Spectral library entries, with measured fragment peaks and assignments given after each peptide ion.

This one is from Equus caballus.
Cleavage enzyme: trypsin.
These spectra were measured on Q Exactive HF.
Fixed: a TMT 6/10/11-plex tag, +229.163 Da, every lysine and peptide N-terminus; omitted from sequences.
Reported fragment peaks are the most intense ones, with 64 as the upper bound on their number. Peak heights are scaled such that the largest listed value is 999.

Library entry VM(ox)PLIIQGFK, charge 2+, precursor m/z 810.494
[110.072, 151]
[120.081, 128] Imm-F
[136.076, 90]
[159.133, 27]
[169.097, 28]
[173.150, 50]
[175.119, 41]
[175.156, 40]
[176.160, 67]
[183.149, 68]
[186.153, 45]
[188.160, 68]
[197.128, 28]
[211.144, 61]
[229.166, 35]
[230.170, 999] intact tag
[248.181, 494]
[273.213, 35]
[294.181, 41]
[301.243, 268] a1
[315.259, 102]
[329.238, 211] b1
[331.217, 29]
[343.254, 170]
[376.275, 347] y1
[406.708, 61]
[412.275, 69] b2-CH4SO
[442.322, 28]
[473.328, 77]
[476.274, 54] b2
[489.360, 28]
[506.317, 59] y2-NH3
[523.344, 99] y2
[529.355, 29]
[580.365, 80] y3
[594.380, 55]
[606.381, 27]
[622.412, 51] b4-CH4SO
[634.376, 86]
[675.423, 63]
[708.424, 78] y4
[733.443, 33]
[735.495, 48] b5-CH4SO
[757.442, 38]
[778.502, 294] precursor-CH4SO^2
[786.454, 36]
[789.140, 48]
[789.475, 54]
[821.510, 83] y5
[862.486, 66]
[879.512, 36]
[886.486, 27]
[934.590, 37] y6
[940.437, 29]
[985.556, 28]
[1025.546, 34]
[1096.588, 32]
[1105.147, 27]
[1144.730, 89] y8
[1227.769, 49] y9-CH4SO
[1398.872, 55]
[1461.793, 39]
[1462.788, 46]
[1464.801, 33]
Match probability: 99%

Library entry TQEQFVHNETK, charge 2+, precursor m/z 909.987
[110.071, 111] Imm-H
[138.055, 151]
[158.136, 55]
[159.133, 46]
[168.065, 51]
[173.149, 68]
[175.156, 57]
[176.159, 103]
[188.159, 75]
[229.166, 46]
[230.170, 999] intact tag
[248.180, 78]
[252.109, 44] internal-HN
[287.191, 56]
[303.222, 118] a1
[331.217, 257] b1
[376.275, 424] y1
[381.151, 42] internal-HNE
[431.281, 67] a2
[441.265, 47] b2-H2O
[459.275, 199] b2
[477.323, 394] y2
[560.323, 137] a3
[588.319, 357] b3
[588.355, 59] y3-H2O
[606.365, 212] y3
[688.381, 123] a4
[703.383, 40] y4-NH3
[716.377, 514] b4
[720.408, 514] y4
[736.373, 40] y10-NH3^2
[831.928, 41]
[832.430, 47]
[835.450, 210] a5
[843.513, 41]
[845.438, 62] b5-H2O
[845.518, 114]
[857.467, 791] y5
[863.445, 719] b5
[887.979, 85]
[892.477, 49]
[900.985, 241] precursor-H2O^2
[901.479, 324] precursor-NH3^2
[934.518, 139] a6
[956.535, 260] y6
[962.513, 611] b6
[1071.576, 87] a7
[1099.573, 235] b7
[1103.602, 207] y7
[1213.615, 118] b8
[1214.634, 78] y8-NH3
[1231.662, 101] y8
[1314.662, 44] a9
[1342.658, 156] b9
[1360.706, 95] y9
[1443.708, 59] b10
[1461.719, 58]
[1488.763, 65] y10
[1589.813, 99]
[1643.829, 128]
[1644.824, 150]
[1646.836, 113]
[1660.847, 295]
[1661.847, 467]
Match probability: 99%

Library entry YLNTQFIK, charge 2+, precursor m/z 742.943
[110.072, 93]
[120.081, 37] Imm-F
[136.076, 82] Imm-Y
[159.133, 24]
[171.113, 41]
[173.150, 51]
[175.119, 84]
[175.156, 34]
[176.160, 62]
[186.153, 29]
[188.159, 80]
[226.118, 22]
[229.166, 38]
[230.170, 999] intact tag
[248.180, 206]
[287.192, 23]
[315.259, 56]
[331.218, 39]
[343.254, 83]
[365.238, 147] a1
[376.275, 404] y1
[393.233, 281] b1
[429.302, 26]
[444.301, 47]
[456.338, 35]
[457.296, 26]
[473.328, 163]
[478.322, 32] a2
[482.214, 36]
[487.307, 40]
[489.359, 108] y2
[506.317, 122] b2
[510.210, 38]
[557.386, 49]
[562.821, 22]
[592.365, 34] a3
[600.391, 38]
[620.362, 119] b3
[635.302, 29]
[636.428, 132] y3
[663.849, 24]
[677.380, 23]
[693.414, 36] a4
[700.376, 23]
[714.374, 29]
[721.405, 60] b4
[734.438, 70] precursor-NH3^2
[738.434, 32]
[764.488, 55] y4
[821.470, 34] a5
[849.466, 133] b5
[861.504, 41]
[865.534, 85] y5
[962.551, 22] y6-NH3
[968.543, 31] a6
[979.577, 102] y6
[996.534, 150] b6
[1092.661, 89] y7
[1109.620, 61] b7
[1112.705, 21]
[1255.726, 38]
[1310.737, 32]
[1326.763, 101]
[1327.764, 163]
Match probability: 99%

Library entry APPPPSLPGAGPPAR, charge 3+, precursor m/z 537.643
[112.087, 116] Imm-R-NH3
[115.087, 114]
[140.082, 118]
[155.081, 222]
[158.092, 131] y1-NH3
[175.119, 495] y1
[185.636, 193]
[188.160, 88]
[195.113, 85]
[199.634, 365]
[212.139, 127]
[226.118, 111] internal-PGA
[230.170, 999] intact tag
[234.162, 176]
[248.160, 463]
[248.180, 123]
[255.145, 630]
[264.134, 86]
[272.171, 192]
[296.686, 139]
[301.207, 444] b1
[301.243, 220]
[329.238, 222]
[361.700, 173] y8^2
[376.276, 112]
[398.260, 462] b2
[400.276, 95]
[401.280, 95]
[423.234, 121] y4-NH3
[440.262, 163] y4
[458.239, 161]
[476.250, 119] internal-PPPPS
[486.878, 99]
[497.283, 201] y5
[499.842, 87]
[501.323, 123]
[502.326, 164]
[515.328, 82]
[527.983, 194]
[561.338, 108]
[568.320, 180] y6
[586.412, 189]
[600.391, 99]
[601.394, 163]
[625.340, 507] y7
[670.416, 144]
[671.419, 146]
[674.408, 83]
[687.423, 150]
[688.427, 368]
[689.429, 443]
[722.394, 747] y8
[726.919, 96]
[727.419, 185]
[744.444, 204]
[745.446, 322]
[758.439, 121] b6-H2O
[776.448, 84] b6
[784.502, 127]
[802.513, 144]
[844.514, 163]
[914.547, 80]
[915.550, 590]
[916.551, 825]
Match probability: 98%

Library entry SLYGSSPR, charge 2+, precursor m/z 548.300
[110.072, 69]
[112.087, 132] Imm-R-NH3
[115.087, 133]
[136.076, 154] Imm-Y
[140.082, 164]
[158.092, 190] y1-NH3
[173.150, 62]
[175.119, 365] y1
[175.156, 51]
[176.159, 146]
[185.092, 50] internal-SP
[186.153, 57]
[188.160, 198]
[212.139, 122]
[213.090, 222]
[230.150, 52]
[230.170, 999] intact tag
[248.181, 155]
[255.145, 885] y2-NH3
[272.171, 181] y2
[287.192, 53]
[289.207, 217] a1
[317.202, 549] b1
[324.167, 63]
[342.177, 119] y3-NH3
[360.244, 147]
[376.275, 180]
[388.239, 164]
[402.291, 143] a2
[430.286, 367] b2
[473.309, 115]
[503.257, 133] y5
[515.837, 548]
[533.298, 118]
[539.298, 173] precursor-H2O^2
[539.339, 68]
[556.329, 59]
[565.354, 84] a3
[593.349, 299] b3
[610.376, 43]
[649.295, 42] y6-NH3
[650.371, 275] b4
[666.320, 212] y6
[707.428, 227]
[709.408, 135] a5
[719.392, 133] b5-H2O
[737.403, 370] b5
[778.467, 55]
[779.406, 150] y7
[796.440, 222] a6
[806.425, 138] b6-H2O
[824.435, 249] b6
[865.498, 59]
[866.437, 249]
[872.540, 47]
[873.540, 142]
[907.463, 44]
[908.461, 58]
[920.453, 92]
[923.468, 54]
[936.530, 92]
[937.474, 510]
[937.537, 187]
[938.473, 680]
Match probability: 99%

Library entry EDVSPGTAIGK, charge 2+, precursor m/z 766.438
[173.149, 27]
[175.119, 30]
[176.159, 57]
[186.152, 20]
[188.159, 51]
[229.166, 26]
[230.170, 582] intact tag
[248.180, 32]
[256.128, 34] internal-PGT
[309.155, 19]
[327.165, 73] internal-PGTA
[331.217, 116] a1
[359.212, 186] b1
[376.238, 25]
[376.275, 165] y1
[377.223, 23]
[402.255, 74]
[433.297, 473] y2
[440.250, 30] internal-PGTAI
[473.237, 57]
[474.239, 999] b2
[545.313, 85] a3
[546.381, 205] y3
[573.307, 373] b3
[616.349, 23]
[617.418, 146] y4
[630.330, 26]
[632.345, 109] a4
[642.330, 55] b4-H2O
[660.339, 587] b4
[681.716, 18]
[714.413, 27]
[715.413, 61]
[717.421, 35]
[718.465, 76] y5
[734.396, 26]
[744.424, 48]
[751.433, 24]
[757.433, 113] precursor-H2O^2
[775.487, 84] y6
[814.413, 61] b6
[854.526, 24] y7-H2O
[871.437, 38]
[872.540, 586] y7
[887.464, 32] a7
[897.450, 41] b7-H2O
[915.462, 90] b7
[942.471, 19]
[958.503, 29] a8
[959.571, 261] y8
[968.488, 28] b8-H2O
[985.503, 21]
[986.497, 154] b8
[1058.639, 149] y9
[1099.581, 96] b9
[1156.608, 41] b10
[1173.667, 85] y10
[1302.708, 70]
[1356.732, 38]
[1358.753, 25]
[1359.743, 32]
[1373.747, 176]
[1374.748, 273]
[1376.758, 213]
Match probability: 99%